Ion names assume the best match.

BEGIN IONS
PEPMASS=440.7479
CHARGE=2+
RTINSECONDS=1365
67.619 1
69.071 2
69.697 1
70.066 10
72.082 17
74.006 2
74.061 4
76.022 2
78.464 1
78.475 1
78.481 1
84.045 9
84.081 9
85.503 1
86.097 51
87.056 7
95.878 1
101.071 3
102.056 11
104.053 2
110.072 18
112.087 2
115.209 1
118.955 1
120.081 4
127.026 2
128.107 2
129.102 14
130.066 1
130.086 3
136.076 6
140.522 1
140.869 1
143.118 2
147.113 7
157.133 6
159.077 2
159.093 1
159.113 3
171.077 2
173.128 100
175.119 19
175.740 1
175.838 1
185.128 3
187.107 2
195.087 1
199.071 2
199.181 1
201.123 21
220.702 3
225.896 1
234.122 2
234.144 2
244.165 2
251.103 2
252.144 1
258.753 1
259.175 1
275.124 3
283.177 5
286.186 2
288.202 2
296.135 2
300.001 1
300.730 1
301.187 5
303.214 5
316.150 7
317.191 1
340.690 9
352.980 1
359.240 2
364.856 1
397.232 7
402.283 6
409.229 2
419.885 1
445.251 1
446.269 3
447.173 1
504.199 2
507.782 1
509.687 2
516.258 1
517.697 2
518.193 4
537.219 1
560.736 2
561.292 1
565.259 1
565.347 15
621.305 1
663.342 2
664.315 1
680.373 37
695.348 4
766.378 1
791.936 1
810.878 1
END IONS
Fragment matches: 175.12 y1 +R; 303.21 y2 +K; 402.28 y3 +V; 565.35 y4 +Y; 283.18 y4²⁺; 680.37 y5 +D; 340.69 y5²⁺; 397.23 y6²⁺ +L; 201.12 b2 +SL; 316.15 b3 +D; 286.19 y2-NH3; 663.34 y5-NH3; 173.13 a2; 72.08 V immonium; 84.08 K-NH3 immonium; 86.10 L/I immonium; 112.09 R-NH3 immonium; 136.08 Y immonium
Ranked matches: {"SLDYVKR": 0.99}
Modified residues: none; Molecular formula: C39H65N11O12; Theoretical neutral mass: 879.4814 Da; Bonds covered: 6 of 6; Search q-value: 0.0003; Species: Homo sapiens; Observed mass: 879.481 Da; Order not fixed by the main ion series: none

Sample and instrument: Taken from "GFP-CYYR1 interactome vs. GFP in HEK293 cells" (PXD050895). Sample origin: Homo sapiens. Sample details: strain: HEK293; material: cell lysate; extract: GFP-Trap affinity pull-down. Peptides were generated by digestion with trypsin. Spectra were recorded on Q Exactive HF-X using HCD fragmentation.